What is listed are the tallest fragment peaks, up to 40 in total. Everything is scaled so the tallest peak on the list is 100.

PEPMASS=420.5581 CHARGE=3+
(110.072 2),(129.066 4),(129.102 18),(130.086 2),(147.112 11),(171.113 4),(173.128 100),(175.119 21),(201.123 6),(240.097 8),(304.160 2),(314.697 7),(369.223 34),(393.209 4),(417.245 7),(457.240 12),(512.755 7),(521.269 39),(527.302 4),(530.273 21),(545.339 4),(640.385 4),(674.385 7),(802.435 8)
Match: SIEQQEKLER
Reliability: 0.99
Chemical formula: C52H90N16O20
Calculated mass: 1258.6517 Da
Intensity explained: 69%
Bond coverage: 7 of 9
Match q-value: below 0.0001
Species: Pseudomonas putida
Stretches of unproven order: S1-I2, E3-Q4
Ion assignments:
a2	173.128
y1	175.119
b2	201.123
y2	304.160
y6-NH3(2+)	393.209
y3	417.245
y7-NH3(2+)	457.240
y8-H2O(2+)	521.269
y8(2+)	530.273
y4	545.339
y5	674.385
y6	802.435

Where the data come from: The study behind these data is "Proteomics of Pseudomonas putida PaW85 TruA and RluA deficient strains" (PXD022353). The analysed material came from Pseudomonas putida KT2440. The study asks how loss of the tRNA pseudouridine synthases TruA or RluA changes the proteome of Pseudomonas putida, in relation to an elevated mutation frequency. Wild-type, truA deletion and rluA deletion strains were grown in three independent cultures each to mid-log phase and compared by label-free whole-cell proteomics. The sample: strain: PaW85 (KT2440 isogenic); material: whole cells; genotype: truA deletion; medium: M9 glucose + casamino acids; time: mid-log phase. Proteins were cut into peptides with trypsin. The instrument in this experiment was LTQ Orbitrap XL.